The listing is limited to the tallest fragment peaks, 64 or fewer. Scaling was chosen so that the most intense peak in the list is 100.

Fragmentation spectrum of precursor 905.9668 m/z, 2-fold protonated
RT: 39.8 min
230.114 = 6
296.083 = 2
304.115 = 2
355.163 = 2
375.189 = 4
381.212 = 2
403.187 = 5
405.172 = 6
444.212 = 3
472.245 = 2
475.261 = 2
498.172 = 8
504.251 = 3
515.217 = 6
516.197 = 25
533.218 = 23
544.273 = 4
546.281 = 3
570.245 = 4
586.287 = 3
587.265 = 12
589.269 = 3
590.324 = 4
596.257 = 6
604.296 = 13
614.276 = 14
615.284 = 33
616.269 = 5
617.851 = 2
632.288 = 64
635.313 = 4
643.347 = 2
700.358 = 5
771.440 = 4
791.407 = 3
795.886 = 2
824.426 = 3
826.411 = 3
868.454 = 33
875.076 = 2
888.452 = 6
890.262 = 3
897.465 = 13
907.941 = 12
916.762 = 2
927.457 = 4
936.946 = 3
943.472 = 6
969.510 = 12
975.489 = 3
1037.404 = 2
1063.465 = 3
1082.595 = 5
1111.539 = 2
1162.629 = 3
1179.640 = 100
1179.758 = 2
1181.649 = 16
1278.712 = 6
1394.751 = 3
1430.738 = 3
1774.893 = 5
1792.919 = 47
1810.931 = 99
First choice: QTTSDVPITPAGVYSFK (99%)
Modified residues: none | Molecular formula: C82H127N19O27 | Monoisotopic mass: 1809.9149 Da | Precursor error: +2.3 ppm | Intensity explained: 66% | Backbone bonds with an ion: 10 of 16 | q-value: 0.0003 | Protein match: Outer membrane protein beta-barrel domain-containing protein (Fjoh_1311, A5FKD0) | Cleavage: one end was not made by the enzyme | Order not fixed by the main ion series: Q1-T2, T3-D5, P10-A11, S15-K17
Ion assignments: y11 (1179.64) | parent (1810.93) | b6 (632.29) | y8 (868.45) | b5-NH3 (516.20) | b5 (533.22) | b6-H2O (614.28) | a6 (604.30) | parent-NH3++ (897.47) | y9 (969.51) | b5-H2O (515.22) | b9 (943.47) | b2 (230.11) | y12 (1278.71) | y10 (1082.60) | y6 (700.36) | y11++ (590.32) | y4 (544.27) | b14 (1430.74) | b8-H2O (824.43) | y15++ (791.41) | y11-NH3 (1162.63) | y3 (381.21) | internal-TSD (304.12) | y5 (643.35)

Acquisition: Sampled organism(s): Flavobacterium johnsoniae. The peptides result from digestion with trypsin. Mass spectrometer: timsTOF Pro.